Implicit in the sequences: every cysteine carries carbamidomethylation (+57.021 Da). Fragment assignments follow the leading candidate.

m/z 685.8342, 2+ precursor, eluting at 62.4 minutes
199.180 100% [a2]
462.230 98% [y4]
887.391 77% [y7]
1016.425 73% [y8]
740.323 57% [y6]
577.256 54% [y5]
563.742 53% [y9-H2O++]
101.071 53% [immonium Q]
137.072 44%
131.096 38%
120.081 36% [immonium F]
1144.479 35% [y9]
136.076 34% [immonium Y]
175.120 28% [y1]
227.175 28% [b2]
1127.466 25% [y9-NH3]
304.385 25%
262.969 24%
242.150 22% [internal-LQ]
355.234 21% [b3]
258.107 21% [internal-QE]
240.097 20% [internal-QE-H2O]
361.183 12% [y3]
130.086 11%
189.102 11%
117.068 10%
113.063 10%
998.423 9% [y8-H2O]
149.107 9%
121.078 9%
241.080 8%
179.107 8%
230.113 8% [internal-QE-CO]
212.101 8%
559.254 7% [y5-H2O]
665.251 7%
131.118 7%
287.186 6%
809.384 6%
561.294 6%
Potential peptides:
1) ILQEFYDTGER (99%)
Chemical formula: C61H91N15O21
Calculated mass: 1369.6514 Da
Explained intensity: 78%
Bonds covered: 8 of 10
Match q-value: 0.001
Protein match: Transglutaminase (AGAP009099, D2K8K8)
Location: 306-316
Taxon: Anopheles gambiae
Precursor neutral mass: 1369.654 Da
Order taken from the database: G9-E10

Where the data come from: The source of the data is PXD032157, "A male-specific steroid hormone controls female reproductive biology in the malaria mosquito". Taxon: Anopheles gambiae str. PEST. Sample details: material: female atrium (lower reproductive tract); treatment: mated to unlabelled male; time: 24 hours post-mating; extract: pellet (insoluble fraction). Digestion: trypsin. Which instrument and fragmentation? Q Exactive HF and HCD.